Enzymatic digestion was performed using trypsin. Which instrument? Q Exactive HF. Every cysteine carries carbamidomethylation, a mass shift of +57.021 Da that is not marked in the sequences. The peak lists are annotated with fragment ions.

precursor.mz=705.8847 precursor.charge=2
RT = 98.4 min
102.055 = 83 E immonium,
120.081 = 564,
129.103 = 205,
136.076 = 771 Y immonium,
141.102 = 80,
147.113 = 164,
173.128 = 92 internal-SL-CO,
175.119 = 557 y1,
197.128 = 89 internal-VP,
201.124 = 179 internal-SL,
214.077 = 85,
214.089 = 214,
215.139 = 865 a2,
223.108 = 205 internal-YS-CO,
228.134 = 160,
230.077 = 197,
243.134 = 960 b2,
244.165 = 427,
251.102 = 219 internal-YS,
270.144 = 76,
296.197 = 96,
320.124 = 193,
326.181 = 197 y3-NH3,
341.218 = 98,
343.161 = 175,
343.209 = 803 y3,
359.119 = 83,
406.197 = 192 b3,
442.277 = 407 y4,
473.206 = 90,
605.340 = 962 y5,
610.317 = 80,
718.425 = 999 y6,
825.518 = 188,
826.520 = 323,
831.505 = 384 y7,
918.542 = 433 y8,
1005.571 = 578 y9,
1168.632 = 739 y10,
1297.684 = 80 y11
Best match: LEYSSLLYVPAR [99%]
Modified residues: none
Theoretical neutral mass: 1409.7555 Da
Precursor error: -0.4 ppm
Cleavages seen: 10 of 11
Neutral mass: 1409.755 Da
Order not shown by the fragments: P10-A11